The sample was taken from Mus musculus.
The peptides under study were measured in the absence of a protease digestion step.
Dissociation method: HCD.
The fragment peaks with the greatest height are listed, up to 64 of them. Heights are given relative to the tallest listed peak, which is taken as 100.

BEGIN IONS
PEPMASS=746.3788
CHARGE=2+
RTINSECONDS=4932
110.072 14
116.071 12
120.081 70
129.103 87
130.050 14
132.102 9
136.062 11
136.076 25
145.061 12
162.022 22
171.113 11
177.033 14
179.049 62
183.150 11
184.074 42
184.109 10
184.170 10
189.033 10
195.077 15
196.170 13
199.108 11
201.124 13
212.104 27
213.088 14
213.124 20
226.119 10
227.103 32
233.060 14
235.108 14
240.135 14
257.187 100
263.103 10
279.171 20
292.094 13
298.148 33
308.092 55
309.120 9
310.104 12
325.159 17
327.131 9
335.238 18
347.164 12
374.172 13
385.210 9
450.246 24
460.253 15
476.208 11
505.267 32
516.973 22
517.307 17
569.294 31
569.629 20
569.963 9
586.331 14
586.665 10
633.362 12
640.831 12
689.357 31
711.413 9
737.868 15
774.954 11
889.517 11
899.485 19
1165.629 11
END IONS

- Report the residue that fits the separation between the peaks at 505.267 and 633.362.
  Between the peaks lies a gap of 128.095, matching lysine (K), for which the residue mass is 128.095.

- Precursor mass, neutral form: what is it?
  Result 1490.743 Da; calc: (m/z − 1.00728) × 2.

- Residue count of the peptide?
  12 amino acid residues.

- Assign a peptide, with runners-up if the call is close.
  NPDFEKQKPEFL
Certainty: 0.99
Could also be: none found

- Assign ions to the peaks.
  - imm. F, 120.081
- y4, 505.267
- y11++, 689.357
- b2, 212.104
- y2, 279.171
- b2-NH3, 195.077
- parent-NH3++, 737.868
- int PEF, 374.172
- y10++, 640.831
- b3-NH3, 310.104
- y5, 633.362
- y7, 889.517
- y9, 1165.629
- a2, 184.109
- y1, 132.102
- b3, 327.131
- b3-H2O, 309.120

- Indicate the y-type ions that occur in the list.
  y1, y2, y4, y5, y7, y9, y10 and y11.

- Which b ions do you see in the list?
  b2 and b3.